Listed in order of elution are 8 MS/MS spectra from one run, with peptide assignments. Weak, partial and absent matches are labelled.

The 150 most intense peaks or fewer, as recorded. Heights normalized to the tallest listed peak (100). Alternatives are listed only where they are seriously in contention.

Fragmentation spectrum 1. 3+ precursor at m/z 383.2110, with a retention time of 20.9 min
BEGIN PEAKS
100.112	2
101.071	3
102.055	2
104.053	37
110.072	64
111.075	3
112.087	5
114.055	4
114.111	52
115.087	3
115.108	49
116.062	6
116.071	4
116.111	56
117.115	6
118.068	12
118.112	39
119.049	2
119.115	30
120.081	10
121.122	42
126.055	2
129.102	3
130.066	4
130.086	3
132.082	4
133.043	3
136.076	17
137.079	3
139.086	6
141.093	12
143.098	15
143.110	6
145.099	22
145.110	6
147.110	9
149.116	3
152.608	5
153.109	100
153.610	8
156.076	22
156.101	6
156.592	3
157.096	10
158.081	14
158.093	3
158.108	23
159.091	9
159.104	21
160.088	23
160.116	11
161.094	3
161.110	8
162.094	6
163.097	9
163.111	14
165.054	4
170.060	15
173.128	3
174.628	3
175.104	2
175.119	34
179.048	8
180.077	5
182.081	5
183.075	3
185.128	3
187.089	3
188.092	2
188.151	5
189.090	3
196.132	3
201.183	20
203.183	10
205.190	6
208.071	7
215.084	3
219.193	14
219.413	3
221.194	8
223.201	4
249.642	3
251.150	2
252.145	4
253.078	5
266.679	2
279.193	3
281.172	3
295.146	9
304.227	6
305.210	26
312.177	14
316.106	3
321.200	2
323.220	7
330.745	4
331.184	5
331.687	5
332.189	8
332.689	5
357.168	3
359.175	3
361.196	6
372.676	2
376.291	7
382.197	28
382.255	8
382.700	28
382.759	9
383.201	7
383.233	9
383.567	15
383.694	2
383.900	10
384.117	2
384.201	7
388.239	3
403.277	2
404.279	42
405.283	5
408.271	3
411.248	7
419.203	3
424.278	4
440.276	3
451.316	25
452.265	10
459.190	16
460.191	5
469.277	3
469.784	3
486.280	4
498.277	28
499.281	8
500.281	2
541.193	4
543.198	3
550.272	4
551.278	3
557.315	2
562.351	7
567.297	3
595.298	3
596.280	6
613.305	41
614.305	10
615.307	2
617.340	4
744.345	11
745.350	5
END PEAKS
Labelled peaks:
110.072 → imm(H)
116.111 → reporter ion
114.111 → reporter ion
115.108 → reporter ion
121.122 → reporter ion
404.279 → b1
613.305 → y5
118.112 → reporter ion
104.053 → imm(M)
175.119 → y1
119.115 → reporter ion
498.277 → y4
305.210 → whole tag
312.177 → y2
744.345 → y6
614.305 → y5 13C
499.281 → y4 13C
411.248 → y3
117.115 → reporter ion
596.280 → y5-NH3
112.087 → imm(R-NH3)
405.283 → b1 13C
745.350 → y6 13C
249.642 → y4²⁺
158.093 → y1-NH3
111.075 → imm(H) 13C
156.592 → y2²⁺
595.298 → y5-H2O
372.676 → y6²⁺
500.281 → y4 13C2
615.307 → y5 13C2
Proposed sequence: [+304.2054]-VMN[+0.9840]SVHR (0.99)
Theoretical neutral mass: 1146.6122 Da
Precursor error: -0.9 ppm
Organism: Penaeus vannamei

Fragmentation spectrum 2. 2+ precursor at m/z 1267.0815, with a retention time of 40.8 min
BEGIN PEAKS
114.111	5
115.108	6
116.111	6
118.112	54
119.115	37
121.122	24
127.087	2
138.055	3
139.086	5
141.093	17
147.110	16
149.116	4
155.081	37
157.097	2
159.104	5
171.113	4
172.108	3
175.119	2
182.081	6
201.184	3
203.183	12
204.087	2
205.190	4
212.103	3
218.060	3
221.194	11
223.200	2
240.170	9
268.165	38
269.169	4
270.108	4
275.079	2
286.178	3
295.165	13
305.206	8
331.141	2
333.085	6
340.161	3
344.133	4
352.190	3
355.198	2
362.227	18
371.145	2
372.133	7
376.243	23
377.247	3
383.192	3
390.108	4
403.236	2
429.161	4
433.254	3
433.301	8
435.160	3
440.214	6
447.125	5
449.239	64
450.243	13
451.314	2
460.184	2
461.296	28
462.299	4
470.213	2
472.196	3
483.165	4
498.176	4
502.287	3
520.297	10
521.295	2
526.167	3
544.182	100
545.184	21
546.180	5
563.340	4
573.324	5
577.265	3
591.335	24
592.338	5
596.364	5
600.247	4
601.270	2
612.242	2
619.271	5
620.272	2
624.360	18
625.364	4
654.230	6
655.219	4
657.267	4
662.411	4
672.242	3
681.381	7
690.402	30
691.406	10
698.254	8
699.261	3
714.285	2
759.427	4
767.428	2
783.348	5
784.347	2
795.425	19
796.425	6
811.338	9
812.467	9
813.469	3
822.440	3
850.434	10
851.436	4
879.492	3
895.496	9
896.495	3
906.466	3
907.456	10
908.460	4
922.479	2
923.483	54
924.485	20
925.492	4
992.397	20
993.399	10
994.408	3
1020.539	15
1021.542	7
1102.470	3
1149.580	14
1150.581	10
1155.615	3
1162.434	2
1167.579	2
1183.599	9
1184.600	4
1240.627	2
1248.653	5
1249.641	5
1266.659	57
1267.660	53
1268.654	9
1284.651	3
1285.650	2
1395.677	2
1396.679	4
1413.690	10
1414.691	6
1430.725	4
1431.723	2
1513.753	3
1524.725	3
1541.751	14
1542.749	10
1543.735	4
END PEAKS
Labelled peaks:
544.182 → internal PGGC[+57.0215]GD
449.239 → y4
118.112 → reporter ion
923.483 → b6
268.165 → internal PGL
119.115 → reporter ion
461.296 → b2
121.122 → reporter ion
545.184 → internal PGGC[+57.0215]GD 13C
992.397 → y10
924.485 → b6 13C
795.425 → b5
362.227 → b1
624.360 → b3
1020.539 → b7
1541.751 → b11
450.243 → y4 13C
295.165 → y2
993.399 → y10 13C
1413.690 → b10
1542.749 → b11 13C
895.496 → a6
1183.599 → b8
433.301 → a2
1021.542 → b7 13C
681.381 → b4
372.133 → internal PGGC[+57.0215]
796.425 → b5 13C
1414.691 → b10 13C
115.108 → reporter ion
116.111 → reporter ion
182.081 → y1
333.085 → internal C[+57.0215]GD
619.271 → internal PYTEQ
114.111 → reporter ion
596.364 → a3
270.108 → internal GDP
462.299 → b2 13C
625.364 → b3 13C
269.169 → internal PGL 13C
1184.600 → b8 13C
1396.679 → b10-NH3
390.108 → internal GC[+57.0215]GD
925.492 → b6 13C2
896.495 → a6 13C
212.103 → internal PGG
340.161 → internal NQP
1513.753 → a11
1524.725 → b11-NH3
352.190 → y3
994.408 → y10 13C2
383.192 → internal DPGL
1284.651 → b9
1102.470 → y11-H2O
906.466 → b6-NH3
620.272 → internal PYTEQ 13C
275.079 → internal GGC[+57.0215]
1285.650 → b9 13C
1395.677 → b10-H2O
767.428 → a5
Proposed sequence: [+304.2054]-GVYGNQPYTEQPGGC[+57.0215]GDPGLY (0.99)
Theoretical neutral mass: 2532.1534 Da
Precursor error: -2.0 ppm
Organism: Penaeus vannamei

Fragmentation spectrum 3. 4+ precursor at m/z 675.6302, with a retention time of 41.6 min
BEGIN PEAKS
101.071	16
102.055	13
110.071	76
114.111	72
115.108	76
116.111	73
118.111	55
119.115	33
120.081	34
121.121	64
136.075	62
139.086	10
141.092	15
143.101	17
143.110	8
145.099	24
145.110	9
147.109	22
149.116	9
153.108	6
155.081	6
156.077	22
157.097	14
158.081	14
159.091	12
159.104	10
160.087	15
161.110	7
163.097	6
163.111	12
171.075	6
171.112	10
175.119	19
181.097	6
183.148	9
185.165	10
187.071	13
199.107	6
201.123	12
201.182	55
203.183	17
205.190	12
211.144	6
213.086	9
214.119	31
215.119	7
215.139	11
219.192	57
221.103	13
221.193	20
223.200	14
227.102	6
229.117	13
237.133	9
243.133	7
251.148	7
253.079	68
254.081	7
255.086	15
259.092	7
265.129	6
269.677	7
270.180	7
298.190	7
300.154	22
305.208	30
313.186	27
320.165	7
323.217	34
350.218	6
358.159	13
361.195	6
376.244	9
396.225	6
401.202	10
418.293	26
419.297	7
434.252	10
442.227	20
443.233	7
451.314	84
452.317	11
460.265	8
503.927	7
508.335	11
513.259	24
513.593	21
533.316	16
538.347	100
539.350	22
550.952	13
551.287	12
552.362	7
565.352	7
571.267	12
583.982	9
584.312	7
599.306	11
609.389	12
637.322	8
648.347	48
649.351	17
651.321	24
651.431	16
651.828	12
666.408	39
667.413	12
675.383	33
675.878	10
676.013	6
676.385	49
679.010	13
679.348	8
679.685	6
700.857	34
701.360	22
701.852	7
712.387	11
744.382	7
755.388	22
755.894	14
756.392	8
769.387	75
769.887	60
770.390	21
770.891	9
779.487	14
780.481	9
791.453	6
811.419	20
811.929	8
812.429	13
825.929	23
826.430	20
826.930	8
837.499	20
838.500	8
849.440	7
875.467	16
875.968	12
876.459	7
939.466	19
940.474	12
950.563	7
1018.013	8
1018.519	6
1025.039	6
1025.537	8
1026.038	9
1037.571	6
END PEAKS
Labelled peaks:
538.347 → y2
451.314 → y1
115.108 → reporter ion
110.071 → imm(H)
769.387 → b10²⁺
116.111 → reporter ion
114.111 → reporter ion
121.121 → reporter ion
136.075 → imm(Y)
769.887 → b10²⁺ 13C
118.111 → reporter ion
648.347 → b3
700.857 → b9²⁺
119.115 → reporter ion
418.293 → b1
513.259 → b10³⁺
651.321 → b8²⁺
825.929 → b11²⁺
701.360 → b9²⁺ 13C
300.154 → internal IGE
539.350 → y2 13C
770.390 → b10²⁺ 13C2
513.593 → b10³⁺ 13C
811.419 → b4
826.430 → b11²⁺ 13C
837.499 → y5
939.466 → b5
649.351 → b3 13C
651.431 → y3
875.467 → b12²⁺
101.071 → imm(Q)
533.316 → b2
550.952 → b11³⁺
812.429 → b4 13C
102.055 → imm(E)
875.968 → b12²⁺ 13C
651.828 → b8²⁺ 13C
551.287 → b11³⁺ 13C
940.474 → b5 13C
452.317 → y1 13C
599.306 → internal PQHVH
712.387 → internal PQHVHI
770.891 → b10²⁺ 13C3
780.481 → y4
1026.038 → b15²⁺ 13C2
583.982 → b12³⁺
1025.537 → b15²⁺ 13C
826.930 → b11²⁺ 13C2
838.500 → y5 13C
950.563 → y6
584.312 → b12³⁺ 13C
270.180 → internal VIG
269.677 → y2²⁺
419.297 → b1 13C
1025.039 → b15²⁺
350.218 → internal VHI
Proposed sequence: [+304.2054]-IDDYQPQHVHIVIGELSK[+304.2054] (0.75)

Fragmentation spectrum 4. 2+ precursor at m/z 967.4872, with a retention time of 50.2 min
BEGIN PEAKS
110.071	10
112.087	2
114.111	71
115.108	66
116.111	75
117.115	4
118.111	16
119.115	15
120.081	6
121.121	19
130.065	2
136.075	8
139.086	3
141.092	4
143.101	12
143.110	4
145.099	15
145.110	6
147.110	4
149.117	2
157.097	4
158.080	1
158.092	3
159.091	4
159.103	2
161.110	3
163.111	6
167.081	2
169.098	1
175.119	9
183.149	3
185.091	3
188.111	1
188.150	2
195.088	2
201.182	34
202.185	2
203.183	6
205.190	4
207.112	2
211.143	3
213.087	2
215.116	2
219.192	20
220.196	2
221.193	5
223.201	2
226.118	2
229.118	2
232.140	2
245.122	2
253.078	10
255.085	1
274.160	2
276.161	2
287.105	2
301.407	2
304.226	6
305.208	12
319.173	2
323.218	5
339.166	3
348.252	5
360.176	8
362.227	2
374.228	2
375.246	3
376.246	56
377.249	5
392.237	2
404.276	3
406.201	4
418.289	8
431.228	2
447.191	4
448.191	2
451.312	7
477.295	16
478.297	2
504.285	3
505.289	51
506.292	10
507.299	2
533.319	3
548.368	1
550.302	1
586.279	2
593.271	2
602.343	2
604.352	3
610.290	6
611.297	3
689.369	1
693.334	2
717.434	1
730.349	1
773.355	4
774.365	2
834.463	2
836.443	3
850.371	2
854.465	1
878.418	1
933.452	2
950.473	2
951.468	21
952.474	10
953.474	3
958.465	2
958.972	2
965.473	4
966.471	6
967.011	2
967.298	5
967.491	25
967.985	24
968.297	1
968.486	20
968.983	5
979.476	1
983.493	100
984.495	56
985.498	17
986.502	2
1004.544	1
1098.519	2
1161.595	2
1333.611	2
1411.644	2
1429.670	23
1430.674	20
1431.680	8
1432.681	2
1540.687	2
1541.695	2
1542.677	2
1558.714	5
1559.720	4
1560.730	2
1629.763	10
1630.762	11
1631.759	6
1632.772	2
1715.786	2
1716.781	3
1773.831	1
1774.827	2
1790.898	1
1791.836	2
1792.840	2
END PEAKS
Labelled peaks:
983.493 → y9
116.111 → reporter ion
114.111 → reporter ion
115.108 → reporter ion
376.246 → b1
984.495 → y9 13C
505.289 → b2
1429.670 → y13
951.468 → b6
1430.674 → y13 13C
121.121 → reporter ion
985.498 → y9 13C2
477.295 → a2
118.111 → reporter ion
119.115 → reporter ion
952.474 → b6 13C
506.292 → b2 13C
175.119 → y1
1431.680 → y13 13C2
136.075 → imm(Y)
610.290 → y6
377.249 → b1 13C
1558.714 → y14
348.252 → a1
773.355 → y7
965.473 → y9-H2O
1559.720 → y14 13C
406.201 → y4
157.097 → internal PS-CO
117.115 → reporter ion
183.149 → internal PL-CO
185.091 → internal PS
611.297 → y6 13C
158.092 → y1-NH3
836.443 → b5
953.474 → b6 13C2
211.143 → internal PL
986.502 → y9 13C3
478.297 → a2 13C
1098.519 → y10
167.081 → internal PS-H2O
774.365 → y7 13C
1560.730 → y14 13C2
232.140 → y2
933.452 → b6-H2O
213.087 → internal DP
319.173 → y3
112.087 → imm(R-NH3)
1432.681 → y13 13C3
215.116 → y2-NH3
507.299 → b2 13C2
593.271 → y6-NH3
602.343 → b3
431.228 → internal PLYG
689.369 → b4
Proposed sequence: [+304.2054]-AEPSFDPLYGFSSGR (0.75)

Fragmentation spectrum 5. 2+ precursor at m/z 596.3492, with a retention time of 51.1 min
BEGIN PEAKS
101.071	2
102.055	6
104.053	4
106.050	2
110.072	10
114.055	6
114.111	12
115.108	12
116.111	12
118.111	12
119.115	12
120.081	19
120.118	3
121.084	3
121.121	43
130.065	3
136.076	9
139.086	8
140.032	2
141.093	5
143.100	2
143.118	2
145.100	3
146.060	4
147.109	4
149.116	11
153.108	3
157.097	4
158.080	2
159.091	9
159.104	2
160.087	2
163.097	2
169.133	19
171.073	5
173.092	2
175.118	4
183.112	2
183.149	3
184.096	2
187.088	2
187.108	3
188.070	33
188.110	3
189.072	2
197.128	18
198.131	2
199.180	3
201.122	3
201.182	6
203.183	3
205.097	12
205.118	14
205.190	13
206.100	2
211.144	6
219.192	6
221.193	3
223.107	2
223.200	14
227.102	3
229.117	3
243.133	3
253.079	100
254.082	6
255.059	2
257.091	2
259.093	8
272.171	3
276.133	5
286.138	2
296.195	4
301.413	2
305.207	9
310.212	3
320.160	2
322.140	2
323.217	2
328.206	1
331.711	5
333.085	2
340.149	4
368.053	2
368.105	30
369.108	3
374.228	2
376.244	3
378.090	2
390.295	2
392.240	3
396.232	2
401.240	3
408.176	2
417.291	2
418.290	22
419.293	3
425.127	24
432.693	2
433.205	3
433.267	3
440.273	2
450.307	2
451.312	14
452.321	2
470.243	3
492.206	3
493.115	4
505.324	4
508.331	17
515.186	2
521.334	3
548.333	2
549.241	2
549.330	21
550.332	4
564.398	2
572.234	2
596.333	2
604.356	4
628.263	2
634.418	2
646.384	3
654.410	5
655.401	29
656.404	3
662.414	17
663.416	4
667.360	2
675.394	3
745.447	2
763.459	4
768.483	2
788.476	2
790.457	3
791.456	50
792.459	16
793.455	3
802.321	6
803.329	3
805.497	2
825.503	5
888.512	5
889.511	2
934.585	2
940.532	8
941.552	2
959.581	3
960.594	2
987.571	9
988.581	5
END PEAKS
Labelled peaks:
791.456 → b4
121.121 → reporter ion
418.290 → b1
549.330 → b2
662.414 → b3
792.459 → b4 13C
205.118 → y2
119.115 → reporter ion
118.111 → reporter ion
114.111 → reporter ion
116.111 → reporter ion
115.108 → reporter ion
987.571 → b6
305.207 → whole tag
102.055 → imm(E)
888.512 → b5
988.581 → b6 13C
763.459 → a4
550.332 → b2 13C
104.053 → imm(M)
296.195 → internal PVV
663.416 → b3 13C
959.581 → a6
401.240 → y4
120.118 → reporter ion
521.334 → a2
419.293 → b1 13C
187.108 → y2-H2O
793.455 → b4 13C2
889.511 → b5 13C
390.295 → a1
634.418 → a3
106.050 → y1
Proposed sequence: [+304.2054]-LMLEPVVS (0.98)
Theoretical neutral mass: 1190.6888 Da
Precursor error: -4.1 ppm
Organism: Penaeus vannamei

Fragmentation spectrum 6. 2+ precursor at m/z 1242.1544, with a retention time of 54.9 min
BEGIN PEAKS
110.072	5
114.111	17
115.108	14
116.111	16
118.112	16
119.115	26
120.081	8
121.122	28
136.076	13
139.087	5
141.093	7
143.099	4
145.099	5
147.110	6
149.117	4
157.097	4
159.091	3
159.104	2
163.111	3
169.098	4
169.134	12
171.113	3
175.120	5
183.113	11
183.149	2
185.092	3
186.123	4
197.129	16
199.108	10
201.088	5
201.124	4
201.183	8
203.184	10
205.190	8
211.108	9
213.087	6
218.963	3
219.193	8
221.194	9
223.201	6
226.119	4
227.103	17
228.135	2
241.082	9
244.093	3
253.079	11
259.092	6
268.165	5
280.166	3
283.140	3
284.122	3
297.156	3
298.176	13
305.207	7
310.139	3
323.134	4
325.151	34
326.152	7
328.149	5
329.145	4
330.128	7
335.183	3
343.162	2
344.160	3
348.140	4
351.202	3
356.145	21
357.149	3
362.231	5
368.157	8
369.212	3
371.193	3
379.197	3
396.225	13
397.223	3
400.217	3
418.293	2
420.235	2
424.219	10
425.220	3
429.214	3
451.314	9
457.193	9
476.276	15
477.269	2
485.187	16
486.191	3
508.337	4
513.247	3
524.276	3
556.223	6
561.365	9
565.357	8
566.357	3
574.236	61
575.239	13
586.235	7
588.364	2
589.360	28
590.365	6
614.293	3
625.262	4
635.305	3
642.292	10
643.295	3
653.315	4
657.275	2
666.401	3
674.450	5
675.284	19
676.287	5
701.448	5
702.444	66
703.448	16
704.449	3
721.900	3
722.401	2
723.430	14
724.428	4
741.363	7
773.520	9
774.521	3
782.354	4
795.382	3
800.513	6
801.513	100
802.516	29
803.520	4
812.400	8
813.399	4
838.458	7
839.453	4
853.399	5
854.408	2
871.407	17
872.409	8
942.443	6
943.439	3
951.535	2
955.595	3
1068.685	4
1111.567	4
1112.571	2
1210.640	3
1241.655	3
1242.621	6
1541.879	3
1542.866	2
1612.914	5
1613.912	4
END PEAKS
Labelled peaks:
801.513 → b5
702.444 → b4
574.236 → y5
325.151 → internal NEV-H2O
802.516 → b5 13C
589.360 → b3
121.122 → reporter ion
119.115 → reporter ion
356.145 → internal PEE
675.284 → y6
114.111 → reporter ion
871.407 → y8
703.448 → b4 13C
485.187 → internal PEEE
116.111 → reporter ion
118.112 → reporter ion
476.276 → b2
115.108 → reporter ion
298.176 → internal PVT
575.239 → y5 13C
642.292 → internal PGIMNE
561.365 → a3
773.520 → a5
457.193 → internal TPEE
872.409 → y8 13C
326.152 → internal NEV-H2O 13C
330.128 → y3-H2O
556.223 → y5-H2O
942.443 → y9
590.365 → b3 13C
268.165 → internal PGI
674.450 → a4
676.287 → y6 13C
853.399 → y8-H2O
1612.914 → b13
201.088 → y2-H2O
328.149 → internal TPE
362.231 → b1
653.315 → internal PVTPEE
348.140 → y3
803.520 → b5 13C2
1068.685 → b8
1613.912 → b13 13C
524.276 → internal PVTPE
1541.879 → b12
369.212 → internal APVT
643.295 → internal PGIMNE 13C
943.439 → y9 13C
486.191 → internal PEEE 13C
280.166 → internal PVT-H2O
310.139 → internal TPE-H2O
774.521 → a5 13C
955.595 → b7
513.247 → internal PGIMN
704.449 → b4 13C2
357.149 → internal PEE 13C
343.162 → internal NEV
657.275 → y6-H2O
854.408 → y8-H2O 13C
Proposed sequence: [+304.2054]-GNILVPGIMNEVAPVTPEEEA (0.99)
Theoretical neutral mass: 2482.2932 Da
Precursor error: +0.4 ppm

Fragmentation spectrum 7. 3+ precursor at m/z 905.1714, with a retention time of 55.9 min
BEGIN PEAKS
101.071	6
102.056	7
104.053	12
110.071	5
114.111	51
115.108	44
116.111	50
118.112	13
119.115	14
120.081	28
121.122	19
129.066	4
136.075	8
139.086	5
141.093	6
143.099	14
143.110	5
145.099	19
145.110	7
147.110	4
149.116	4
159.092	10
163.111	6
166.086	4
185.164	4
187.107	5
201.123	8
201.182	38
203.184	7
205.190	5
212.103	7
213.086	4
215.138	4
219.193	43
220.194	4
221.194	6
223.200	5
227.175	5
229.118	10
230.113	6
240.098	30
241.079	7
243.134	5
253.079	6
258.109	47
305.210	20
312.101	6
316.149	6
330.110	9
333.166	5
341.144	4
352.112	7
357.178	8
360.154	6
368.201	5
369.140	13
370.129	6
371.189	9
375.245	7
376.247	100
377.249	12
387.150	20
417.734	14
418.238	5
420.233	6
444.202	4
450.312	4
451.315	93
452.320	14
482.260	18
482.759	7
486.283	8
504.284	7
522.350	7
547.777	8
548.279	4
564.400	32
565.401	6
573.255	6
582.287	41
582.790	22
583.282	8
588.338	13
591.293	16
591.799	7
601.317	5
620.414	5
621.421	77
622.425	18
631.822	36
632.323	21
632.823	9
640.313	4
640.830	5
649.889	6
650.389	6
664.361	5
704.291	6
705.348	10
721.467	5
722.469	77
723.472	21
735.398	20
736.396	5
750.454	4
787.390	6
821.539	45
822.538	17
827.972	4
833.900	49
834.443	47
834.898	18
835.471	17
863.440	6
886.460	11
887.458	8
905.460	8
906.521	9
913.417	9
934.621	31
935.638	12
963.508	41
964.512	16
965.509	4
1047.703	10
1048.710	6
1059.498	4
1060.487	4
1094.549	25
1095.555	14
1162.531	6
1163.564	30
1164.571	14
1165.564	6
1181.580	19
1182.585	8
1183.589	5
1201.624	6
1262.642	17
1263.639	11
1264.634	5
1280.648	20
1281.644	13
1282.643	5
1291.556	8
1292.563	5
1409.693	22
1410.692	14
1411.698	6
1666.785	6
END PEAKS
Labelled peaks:
376.247 → b1
451.315 → y1
722.469 → y4
621.421 → y3
114.111 → reporter ion
116.111 → reporter ion
258.109 → internal EQ
821.539 → y5
115.108 → reporter ion
963.508 → b6
564.400 → y2
934.621 → y6
240.098 → internal EQ-H2O
1163.564 → b8-H2O
1094.549 → b7
1409.693 → b10
723.472 → y4 13C
735.398 → b4
305.210 → whole tag
387.150 → internal EQE
1280.648 → b9
121.122 → reporter ion
1181.580 → b8
622.425 → y3 13C
822.538 → y5 13C
1262.642 → b9-H2O
964.512 → b6 13C
1410.692 → b10 13C
1095.555 → b7 13C
452.320 → y1 13C
119.115 → reporter ion
1164.571 → b8-H2O 13C
369.140 → internal EQE-H2O
118.112 → reporter ion
1281.644 → b9 13C
377.249 → b1 13C
104.053 → imm(M)
1263.639 → b9-H2O 13C
229.118 → internal VE
1047.703 → y7
371.189 → internal QEI
1182.585 → b8 13C
201.123 → internal VT
357.178 → internal VEQ
102.056 → imm(E)
101.071 → imm(Q)
230.113 → internal EQ-CO
565.401 → y2 13C
1165.564 → b8-H2O 13C2
1411.698 → b10 13C2
1048.710 → y7 13C
1666.785 → b12
316.149 → internal SVE
360.154 → internal PDF
187.107 → internal SV
1264.634 → b9-H2O 13C2
736.396 → b4 13C
227.175 → internal IL
1183.589 → b8 13C2
1282.643 → b9 13C2
243.134 → internal EI
965.509 → b6 13C2
215.138 → internal EI-CO
213.086 → internal PD
Proposed sequence: [+304.2054]-APDFVEMSVEQEILVTGIK[+304.2054] (0.99)
Theoretical neutral mass: 2712.4869 Da
Precursor error: +2.0 ppm

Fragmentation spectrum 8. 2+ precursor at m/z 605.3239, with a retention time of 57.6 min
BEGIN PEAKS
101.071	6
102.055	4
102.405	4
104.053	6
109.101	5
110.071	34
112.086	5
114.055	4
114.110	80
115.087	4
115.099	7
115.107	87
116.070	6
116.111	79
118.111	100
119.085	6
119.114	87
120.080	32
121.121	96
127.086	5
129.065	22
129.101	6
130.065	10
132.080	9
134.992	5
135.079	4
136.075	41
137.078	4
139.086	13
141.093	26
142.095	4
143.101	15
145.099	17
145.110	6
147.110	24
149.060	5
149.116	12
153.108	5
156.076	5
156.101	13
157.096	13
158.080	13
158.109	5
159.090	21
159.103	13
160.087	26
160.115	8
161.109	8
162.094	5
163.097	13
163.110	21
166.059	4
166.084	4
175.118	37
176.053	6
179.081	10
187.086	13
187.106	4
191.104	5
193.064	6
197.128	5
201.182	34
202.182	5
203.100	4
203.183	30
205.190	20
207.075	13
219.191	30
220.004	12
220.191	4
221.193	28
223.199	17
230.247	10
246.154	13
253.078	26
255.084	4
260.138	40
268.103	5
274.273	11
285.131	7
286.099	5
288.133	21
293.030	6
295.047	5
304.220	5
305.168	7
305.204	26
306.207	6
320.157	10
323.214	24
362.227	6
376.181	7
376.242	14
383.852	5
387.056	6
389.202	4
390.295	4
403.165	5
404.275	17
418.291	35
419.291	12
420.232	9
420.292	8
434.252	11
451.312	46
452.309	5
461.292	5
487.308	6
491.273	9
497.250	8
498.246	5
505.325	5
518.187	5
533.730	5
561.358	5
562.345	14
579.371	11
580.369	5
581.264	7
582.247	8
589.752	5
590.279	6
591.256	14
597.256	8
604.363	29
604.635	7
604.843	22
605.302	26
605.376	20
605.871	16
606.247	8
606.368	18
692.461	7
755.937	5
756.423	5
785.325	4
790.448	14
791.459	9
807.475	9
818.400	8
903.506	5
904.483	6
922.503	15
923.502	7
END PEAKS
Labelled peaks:
118.111 → reporter ion
121.121 → reporter ion
119.114 → reporter ion
115.107 → reporter ion
114.110 → reporter ion
116.111 → reporter ion
451.312 → y1
260.138 → a2
159.090 → imm(W)
288.133 → b2
922.503 → y5
790.448 → y4-NH3
562.345 → y2-NH3
579.371 → y2
807.475 → y4
791.459 → y4-NH3 13C
923.502 → y5 13C
692.461 → y3
101.071 → imm(Q)
904.483 → y5-H2O
561.358 → y2-H2O
518.187 → b4
580.369 → y2 13C
Proposed sequence: TWDDLQK[+304.2054] (0.65)

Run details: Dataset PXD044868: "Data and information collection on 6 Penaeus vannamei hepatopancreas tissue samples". The sample originates from Penaeus vannamei. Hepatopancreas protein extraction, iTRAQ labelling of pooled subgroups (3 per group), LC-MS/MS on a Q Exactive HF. Sample conditions: material: hepatopancreas; treatment: white spot syndrome virus infection; time: 12 h post infection. Digestion of the proteins employed trypsin. Instrument = Q Exactive HF.